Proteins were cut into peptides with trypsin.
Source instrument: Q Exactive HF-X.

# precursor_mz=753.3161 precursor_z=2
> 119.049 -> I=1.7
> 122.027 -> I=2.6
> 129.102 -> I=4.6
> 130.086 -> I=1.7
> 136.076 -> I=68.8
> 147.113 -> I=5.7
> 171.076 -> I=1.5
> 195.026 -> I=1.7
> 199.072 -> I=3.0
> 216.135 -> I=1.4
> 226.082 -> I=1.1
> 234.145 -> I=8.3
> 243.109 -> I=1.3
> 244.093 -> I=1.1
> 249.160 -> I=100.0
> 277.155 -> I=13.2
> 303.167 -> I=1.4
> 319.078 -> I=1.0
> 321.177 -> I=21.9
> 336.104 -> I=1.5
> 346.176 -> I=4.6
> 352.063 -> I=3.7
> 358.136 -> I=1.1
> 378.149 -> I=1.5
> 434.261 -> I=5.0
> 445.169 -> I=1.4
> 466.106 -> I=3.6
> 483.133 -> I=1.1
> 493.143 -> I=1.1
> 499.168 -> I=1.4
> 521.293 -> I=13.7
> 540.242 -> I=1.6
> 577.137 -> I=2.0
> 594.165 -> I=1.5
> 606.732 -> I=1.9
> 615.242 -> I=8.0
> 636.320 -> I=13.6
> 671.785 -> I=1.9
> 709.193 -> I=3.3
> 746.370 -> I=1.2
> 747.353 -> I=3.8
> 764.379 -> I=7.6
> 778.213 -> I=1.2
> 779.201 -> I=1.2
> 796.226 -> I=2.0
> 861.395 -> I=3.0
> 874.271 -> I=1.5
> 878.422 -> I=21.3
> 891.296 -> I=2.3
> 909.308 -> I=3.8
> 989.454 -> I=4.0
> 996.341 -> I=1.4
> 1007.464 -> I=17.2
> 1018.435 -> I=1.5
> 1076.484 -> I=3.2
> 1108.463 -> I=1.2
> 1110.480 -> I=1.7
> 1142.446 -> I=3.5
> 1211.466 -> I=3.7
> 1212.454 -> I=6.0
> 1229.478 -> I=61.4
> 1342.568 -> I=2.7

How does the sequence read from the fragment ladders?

The precursor's neutral mass is 1504.618 Da, given m/z 753.3161 and charge 2+.

y ladder, starting at 19.018 for water plus a proton, read from the C-terminus:
y1 147.113: +128.095 = K
y2 234.145: +87.032 = S
y3 321.177: +87.032 = S
y4 434.261: +113.084 = L/I
y5 521.293: +87.032 = S
y6 636.320: +115.027 = D
y7 764.379: +128.059 = Q
y8 878.422: +114.043 = N
y9 1007.464: +129.042 = E
y10 1229.478: +222.014 = C(+119.00)
y11 1342.568: +113.090 = L/I
Between the last y ion and the whole peptide (MH+): 163.06 = Y

Start at 1.007 (a proton) and follow the b series from the N-terminus:
b2 277.155: +276.148 = a gap, perhaps L/I + Y
b3 499.168: +222.013 = C(+119.00)

With a calculated mass of 1504.617 Da, YIC(cys)ENQDSISSK is the matched peptide. The masses do not tell L from I, so that choice is not read from the ladders.

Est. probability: 0.90
Assignments: 147.113 -> y1 | 234.145 -> y2 | 321.177 -> y3 | 434.261 -> y4 | 521.293 -> y5 | 636.320 -> y6 | 764.379 -> y7 | 878.422 -> y8 | 1007.464 -> y9 | 1229.478 -> y10 | 615.242 -> y10++ | 1342.568 -> y11 | 671.785 -> y11++ | 277.155 -> b2 | 499.168 -> b3 | 129.102 -> y1-H2O | 130.086 -> y1-NH3 | 216.135 -> y2-H2O | 303.167 -> y3-H2O | 746.370 -> y7-H2O | 747.353 -> y7-NH3 | 861.395 -> y8-NH3 | 989.454 -> y9-H2O | 1211.466 -> y10-H2O | 1212.454 -> y10-NH3 | 606.732 -> y10-NH3++ | 249.160 -> a2 | 226.082 -> internal EN-H2O | 243.109 -> internal NQ | 244.093 -> internal EN | 336.104 -> internal IC(cys) | 352.063 -> internal C(cys)E | 358.136 -> internal NQD | 445.169 -> internal NQDS | 466.106 -> internal C(cys)EN | 594.165 -> internal C(cys)ENQ | 136.076 -> imm Y